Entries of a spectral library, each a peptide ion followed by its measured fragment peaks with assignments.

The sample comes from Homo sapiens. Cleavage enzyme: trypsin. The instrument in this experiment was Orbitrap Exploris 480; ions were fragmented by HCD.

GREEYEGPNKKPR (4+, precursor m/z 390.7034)
120.08 12
127.09 12
129.10 112
130.09 21
136.08 85 imm Y
143.12 37
147.11 52
149.02 999
167.03 207
175.12 36 y1
244.17 15
272.17 30 y2
275.21 10
279.16 22
299.04 11
308.17 10
323.17 11
343.17 15 b3
376.20 10
377.22 16
381.70 14
382.20 19
398.74 49 y7 2+
400.27 14 y3
444.22 13 a4
454.26 24 y8-H2O 2+
472.22 41 b4
617.29 14
617.45 11
635.28 12 b5
651.33 10
ID confidence: confident, 99%